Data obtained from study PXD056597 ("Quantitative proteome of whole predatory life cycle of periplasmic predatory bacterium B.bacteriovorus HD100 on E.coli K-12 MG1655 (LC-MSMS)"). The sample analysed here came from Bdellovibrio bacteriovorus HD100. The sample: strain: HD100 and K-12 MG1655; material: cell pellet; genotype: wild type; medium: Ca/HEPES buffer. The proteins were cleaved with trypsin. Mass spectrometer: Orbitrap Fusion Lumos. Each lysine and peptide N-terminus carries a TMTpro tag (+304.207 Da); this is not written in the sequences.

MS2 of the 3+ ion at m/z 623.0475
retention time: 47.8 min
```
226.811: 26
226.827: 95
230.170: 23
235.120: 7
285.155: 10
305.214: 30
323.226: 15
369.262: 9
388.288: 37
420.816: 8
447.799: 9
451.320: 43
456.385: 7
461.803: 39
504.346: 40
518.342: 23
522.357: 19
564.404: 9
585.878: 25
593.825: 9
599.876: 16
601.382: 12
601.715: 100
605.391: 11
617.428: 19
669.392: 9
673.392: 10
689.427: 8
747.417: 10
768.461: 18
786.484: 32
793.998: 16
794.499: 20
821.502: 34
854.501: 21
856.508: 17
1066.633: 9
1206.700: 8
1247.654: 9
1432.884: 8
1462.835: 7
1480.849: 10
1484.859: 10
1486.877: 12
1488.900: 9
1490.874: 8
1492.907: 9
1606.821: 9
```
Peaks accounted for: 451.320 = y(1) +K, 522.357 = y(2) +A, 669.392 = y(3) +M[Oxidation], 369.262 = b(1) 2+ +K, 461.803 = b(3) 2+ +GQ, 518.342 = b(4) 2+ +I, 599.876 = b(5) 2+ +Y, 673.392 = b(6) 2+ +M[Oxidation], 504.346 = y(2)-H2O, 605.391 = y(3)-CH4SO, 768.461 = y(4)-CH4SO, 601.715 = parent-CH4SO 3+, 305.214 = whole tag
Call: KGQIYM[Oxidation]AK [almost certain, 99%]
PTMs: oxidation on M6 | Formula: C66[13C]21H146N14[15N]6O21S | Bond coverage: 6 of 7 | Protein: Peptidase M48 domain-containing protein (Bd2068, Q6MLE4) | Position in protein: 205-212 | Measured neutral mass: 1866.121 Da